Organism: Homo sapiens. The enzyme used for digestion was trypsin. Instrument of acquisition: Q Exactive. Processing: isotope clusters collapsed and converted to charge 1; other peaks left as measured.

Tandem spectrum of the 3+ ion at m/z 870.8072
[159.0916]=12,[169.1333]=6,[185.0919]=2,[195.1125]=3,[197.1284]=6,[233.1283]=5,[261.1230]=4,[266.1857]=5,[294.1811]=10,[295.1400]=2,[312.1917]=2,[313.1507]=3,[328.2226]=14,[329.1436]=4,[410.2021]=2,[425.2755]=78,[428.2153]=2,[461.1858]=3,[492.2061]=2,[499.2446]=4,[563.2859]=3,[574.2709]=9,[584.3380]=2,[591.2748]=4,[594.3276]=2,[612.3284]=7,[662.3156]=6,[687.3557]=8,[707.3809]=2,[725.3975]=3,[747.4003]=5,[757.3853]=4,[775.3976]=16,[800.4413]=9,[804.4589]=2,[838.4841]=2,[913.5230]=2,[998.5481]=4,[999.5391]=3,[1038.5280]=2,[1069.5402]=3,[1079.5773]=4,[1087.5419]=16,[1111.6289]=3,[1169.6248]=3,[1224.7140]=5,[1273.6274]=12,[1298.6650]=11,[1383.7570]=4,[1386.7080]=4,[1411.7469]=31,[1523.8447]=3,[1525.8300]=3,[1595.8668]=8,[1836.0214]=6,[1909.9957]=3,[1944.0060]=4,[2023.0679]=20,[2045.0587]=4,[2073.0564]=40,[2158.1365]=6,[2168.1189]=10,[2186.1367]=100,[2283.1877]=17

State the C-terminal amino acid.
L/I, leucine or isoleucine.

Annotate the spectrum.
imm. W	159.09
PV-CO internal	169.13
PS internal	185.09
PP internal	195.11
PV internal	197.13
a2+	233.13
b2+	261.12
PPV internal	294.18
PSQ-H2O internal	295.14
PSQ internal	313.15
y3+	328.22
PSGS internal	329.14
y4+	425.28
PSGSV internal	428.22
GHHE internal	461.19
b5+	492.21
a6+	563.29
b6+	591.27
b7+	662.32
PSQWLL internal	725.40
a8+	747.40
b8-H2O+	757.39
b8+	775.40
y7+	804.46
y9+	998.55
b11-H2O+	1069.54
b11+	1087.54
y10+	1111.63
y11+	1224.71
b12+	1273.63
b13+	1386.71
b15-NH3+	1595.87
y16+	1836.02
b18+	1944.01
a19+	2045.06
b19+	2073.06
a20+	2158.14
b20-H2O+	2168.12
b20+	2186.14
b21+	2283.19

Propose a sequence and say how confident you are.
1. YPSGSVALPSQWLLIGHHELPPVL (99%)

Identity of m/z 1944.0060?
The ion b18+ accounts for m/z 1944.0060: the first 18 residues (YPSGSVALPSQWLLIGHH), charge 1+.